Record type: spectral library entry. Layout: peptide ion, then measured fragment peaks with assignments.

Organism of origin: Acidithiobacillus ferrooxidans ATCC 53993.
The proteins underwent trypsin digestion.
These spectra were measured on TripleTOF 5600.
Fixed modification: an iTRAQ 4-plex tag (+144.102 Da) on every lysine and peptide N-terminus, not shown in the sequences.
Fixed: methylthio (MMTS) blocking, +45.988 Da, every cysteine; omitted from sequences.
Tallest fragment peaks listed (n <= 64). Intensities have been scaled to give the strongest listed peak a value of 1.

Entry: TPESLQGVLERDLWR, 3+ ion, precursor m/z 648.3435
110.07 (0.32),
120.08 (0.41),
136.08 (0.43),
145.11 (0.48),
159.09 (0.27) [immonium W],
175.12 (0.48) [y1],
188.15 (0.21),
218.16 (0.49) [a1],
227.10 (0.24),
246.15 (0.29) [b1],
259.16 (0.39),
291.21 (0.59),
314.14 (0.35),
344.18 (0.19),
348.24 (0.23),
349.21 (0.28),
362.24 (0.27),
402.24 (0.26),
416.23 (0.21),
428.27 (0.28),
454.24 (0.22) [b3-H2O],
460.23 (0.20),
474.28 (0.64) [y3],
483.27 (0.26),
492.23 (0.22),
497.23 (0.29),
510.28 (0.27),
515.26 (0.30),
531.28 (0.28) [a4],
541.29 (0.26),
559.27 (0.21) [b4],
569.31 (0.21),
575.31 (0.24),
589.31 (0.20) [y4],
615.37 (0.19),
657.38 (0.21),
660.35 (0.22),
666.36 (0.22),
669.37 (0.31) [b11-NH3++],
672.36 (0.20) [b5],
675.33 (0.20),
683.36 (0.22),
755.42 (0.20),
780.40 (0.19),
786.42 (0.23),
849.95 (0.28),
857.43 (0.28) [b7],
894.45 (0.21),
970.52 (0.32) [y7-NH3],
987.53 (0.23) [y7],
1069.55 (0.20) [y8-NH3],
1083.60 (0.34),
1126.60 (0.62) [y9-NH3],
1127.59 (0.30),
1172.68 (0.29),
1211.66 (0.22),
1224.62 (0.30),
1254.65 (0.24) [y10-NH3],
1295.69 (0.35),
1471.76 (0.35) [y12],
1600.85 (0.22) [y13],
1697.89 (1.00) [y14],
1798.90 (0.37),
1799.94 (0.22)
Estimated probability: 99%

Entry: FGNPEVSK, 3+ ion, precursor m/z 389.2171
101.08 (0.10),
104.05 (0.07),
110.07 (0.07),
120.08 (0.11) [immonium F],
145.11 (0.20),
216.12 (0.07),
243.97 (0.08),
246.19 (0.10),
258.15 (0.11),
264.16 (0.09),
267.16 (0.07),
285.02 (0.09),
291.21 (0.57) [y1],
299.02 (0.07),
301.15 (0.08),
304.21 (0.06),
309.16 (0.07),
312.14 (0.08),
315.67 (0.07),
343.23 (0.08),
345.23 (0.10),
348.22 (0.08),
349.20 (0.11) [b2],
360.23 (0.10),
361.16 (0.06),
378.25 (0.63) [y2],
402.25 (0.26),
414.26 (0.08),
418.24 (0.24),
420.26 (0.21),
427.17 (0.07),
435.25 (0.24) [a3],
463.24 (1.00) [b3],
477.31 (0.20) [y3],
523.32 (0.06),
532.32 (0.06),
533.34 (0.09),
547.32 (0.05),
560.29 (0.09) [b4],
565.31 (0.06),
569.34 (0.05),
584.33 (0.05),
588.34 (0.13) [y4-H2O],
606.31 (0.05),
664.33 (0.09),
728.40 (0.03),
743.36 (0.08),
775.46 (0.08),
902.34 (0.03),
921.62 (0.11),
1025.59 (0.05)
Estimated probability: 99%

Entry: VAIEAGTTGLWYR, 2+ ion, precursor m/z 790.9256
136.07 (0.10) [immonium Y],
145.11 (0.26) [cleaved tag],
175.12 (0.12) [y1],
216.19 (0.18) [a1],
244.18 (0.29) [b1],
315.21 (0.41) [b2],
395.18 (0.09),
398.19 (0.09),
400.30 (0.25) [a3],
402.22 (0.12),
428.30 (0.33) [b3],
455.23 (0.09),
460.23 (0.08),
482.18 (0.09),
492.29 (0.11),
499.24 (0.10),
501.26 (0.08),
507.24 (0.12) [y3-NH3],
509.30 (0.08),
524.26 (0.15) [y3],
557.34 (0.26) [b4],
584.30 (0.10),
588.32 (0.09),
612.30 (0.09),
621.33 (0.16),
628.38 (0.17) [b5],
642.34 (0.10),
644.35 (0.15),
646.33 (0.12),
690.30 (0.10),
694.37 (0.17) [y5],
717.37 (0.08),
742.40 (0.25),
768.38 (0.11),
813.43 (0.08),
819.41 (0.09),
829.45 (0.10),
833.42 (0.08),
835.39 (0.08),
849.44 (0.10),
862.47 (0.12),
867.46 (0.09),
869.48 (0.13) [b8-H2O],
896.49 (0.11),
899.46 (0.10),
904.47 (0.09),
910.46 (0.15),
953.48 (0.43) [y8],
1024.52 (0.62) [y9],
1045.57 (0.08),
1076.58 (0.09),
1104.62 (0.14),
1113.56 (0.12),
1135.54 (0.11) [y10-H2O],
1153.56 (0.73) [y10],
1266.64 (0.61) [y11],
1293.66 (0.13),
1337.69 (1.00) [y12],
1418.75 (0.09),
1436.76 (0.82),
1561.78 (0.13),
1562.82 (0.08),
1580.85 (0.70) [precursor],
1581.70 (0.18)
Estimated probability: 99%